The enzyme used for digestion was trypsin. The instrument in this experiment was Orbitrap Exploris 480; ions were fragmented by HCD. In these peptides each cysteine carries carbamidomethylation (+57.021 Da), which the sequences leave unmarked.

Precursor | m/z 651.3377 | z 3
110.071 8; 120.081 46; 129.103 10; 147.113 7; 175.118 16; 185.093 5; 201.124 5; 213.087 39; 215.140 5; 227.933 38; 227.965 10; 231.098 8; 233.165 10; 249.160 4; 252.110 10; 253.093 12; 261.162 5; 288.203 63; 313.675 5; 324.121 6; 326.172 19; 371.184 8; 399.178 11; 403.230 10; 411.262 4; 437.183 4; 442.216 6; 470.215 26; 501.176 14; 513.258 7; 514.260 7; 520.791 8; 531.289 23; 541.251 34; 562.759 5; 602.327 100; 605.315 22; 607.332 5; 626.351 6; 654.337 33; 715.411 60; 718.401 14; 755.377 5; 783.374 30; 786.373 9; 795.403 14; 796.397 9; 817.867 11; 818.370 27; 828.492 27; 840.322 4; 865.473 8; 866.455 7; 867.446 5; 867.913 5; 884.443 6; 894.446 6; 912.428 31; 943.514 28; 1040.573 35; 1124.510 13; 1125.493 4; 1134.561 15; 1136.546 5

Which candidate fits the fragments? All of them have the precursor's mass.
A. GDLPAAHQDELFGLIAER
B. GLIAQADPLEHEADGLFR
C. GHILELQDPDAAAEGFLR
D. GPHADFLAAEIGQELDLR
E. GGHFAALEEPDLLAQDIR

GGHFAALEEPDLLAQDIR, labeled E. Per candidate, the matched b and y ions number 2 for A, 2 for B, 2 for C, 5 for D and 19 for E.

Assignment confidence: high
Peak identities: [(175.118, "y1"), (288.203, "y2"), (403.230, "y3"), (531.289, "y4"), (602.327, "y5"), (715.411, "y6"), (828.492, "y7"), (943.514, "y8"), (1040.573, "y9"), (520.791, "y9++"), (252.110, "b3"), (399.178, "b4"), (470.215, "b5"), (541.251, "b6"), (654.337, "b7"), (783.374, "b8"), (912.428, "b9"), (1124.510, "b11"), (562.759, "b11++"), (514.260, "y4-NH3"), (371.184, "a4"), (442.216, "a5"), (513.258, "a6"), (185.093, "int. PD-CO"), (213.087, "int. PD"), (326.172, "int. PDL"), (110.071, "Imm-H"), (120.081, "Imm-F")]
Probable co-eluting peptide: M(ox)THDPNQPPRDLTDVFLTEVEK, 4+, precursor 650.32. Ions: y1 147.113, b4 501.176, y5 605.315, y6 718.401, y7 865.473